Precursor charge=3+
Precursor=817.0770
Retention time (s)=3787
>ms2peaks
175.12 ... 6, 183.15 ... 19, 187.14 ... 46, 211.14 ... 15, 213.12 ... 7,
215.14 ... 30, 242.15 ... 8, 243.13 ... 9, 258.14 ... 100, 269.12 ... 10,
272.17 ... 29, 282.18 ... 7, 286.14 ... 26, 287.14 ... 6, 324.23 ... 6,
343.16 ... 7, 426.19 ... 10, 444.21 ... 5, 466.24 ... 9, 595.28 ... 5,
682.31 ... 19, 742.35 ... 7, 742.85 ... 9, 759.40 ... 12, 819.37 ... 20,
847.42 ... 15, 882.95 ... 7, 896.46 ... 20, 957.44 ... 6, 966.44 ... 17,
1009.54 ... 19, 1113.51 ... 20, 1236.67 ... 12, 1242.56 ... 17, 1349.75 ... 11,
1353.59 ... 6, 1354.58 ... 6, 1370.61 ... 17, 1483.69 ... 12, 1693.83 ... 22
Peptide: (+57.02)-DLGTQLAPIIQEFFHSEQYR [moderate, 70%]
Precursor neutral mass: 2448.209 Da
Annotated peaks:
175.12: y1
183.15: internal PI-CO
211.14: internal PI
242.15: internal QL
258.14: a2
282.18: internal LAP
286.14: b2
287.14: internal GTQ
324.23: internal PII
343.16: b3
426.19: b4-H2O
444.21: b4
466.24: y3
595.28: y4
682.31: y5
742.35: y11++
742.85: y11++ 13C
819.37: y6
847.42: y13++
966.44: y7
1113.51: y8
1242.56: y9
1353.59: y10-NH3
1370.61: y10
1483.69: y11
1693.83: y13

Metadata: The sample: genotype: wild type. Protease: trypsin. For these spectra the fragmentation method was HCD.